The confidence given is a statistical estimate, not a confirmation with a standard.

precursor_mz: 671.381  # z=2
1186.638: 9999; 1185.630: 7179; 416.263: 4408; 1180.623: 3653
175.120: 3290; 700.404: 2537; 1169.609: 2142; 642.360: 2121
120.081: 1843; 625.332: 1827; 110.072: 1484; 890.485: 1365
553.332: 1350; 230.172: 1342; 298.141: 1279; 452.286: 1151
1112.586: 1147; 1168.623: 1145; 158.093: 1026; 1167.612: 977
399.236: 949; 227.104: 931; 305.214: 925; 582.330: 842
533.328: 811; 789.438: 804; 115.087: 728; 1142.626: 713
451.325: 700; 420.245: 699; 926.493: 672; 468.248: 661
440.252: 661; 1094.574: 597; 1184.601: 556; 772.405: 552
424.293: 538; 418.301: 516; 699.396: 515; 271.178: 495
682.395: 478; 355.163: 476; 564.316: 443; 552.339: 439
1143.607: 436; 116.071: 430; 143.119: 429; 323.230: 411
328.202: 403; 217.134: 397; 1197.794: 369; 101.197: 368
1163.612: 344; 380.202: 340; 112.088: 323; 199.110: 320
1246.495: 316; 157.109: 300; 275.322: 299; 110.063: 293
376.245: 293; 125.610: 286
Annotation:
- 175.120: y1 +R
- 416.263: y4 +AGL
- 642.360: y6 +PE
- 789.438: y7 +F
- 890.485: y8 +T
- 452.286: b1 +[TMTpro]-F
- 553.332: b2 +T
- 700.404: b3 +F
- 926.493: b5 +PE
- 157.109: y1-H2O
- 158.093: y1-NH3
- 271.178: y2-NH3
- 328.202: y3-NH3
- 399.236: y4-NH3
- 625.332: y6-NH3
- 772.405: y7-NH3
- 682.395: b3-H2O
- 424.293: a1
- 298.141: internal PEA
- 355.163: internal PEAG
- 468.248: internal PEAGL
- 112.088: imm R-NH3
- 120.081: imm F
- 305.214: whole tag
Best candidate: [TMTpro]-FTFPEAGLR - 95%
PTMs: a TMTpro tag on the N-terminus; Elemental formula: C57[13C]7H97N13[15N]2O16; Monoisotopic mass: 1340.7413 Da; Bonds covered: 5 of 8; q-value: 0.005; Species: Mus musculus; Measured neutral mass: 1340.747 Da; Residues whose order the peaks leave open: P4-E5, A6-L8

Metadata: Sampled organism(s): Mus musculus. Conditions of this sample: material: medial prefrontal cortex. Digestion of the proteins employed trypsin. Instrument for these spectra: Orbitrap Fusion Lumos.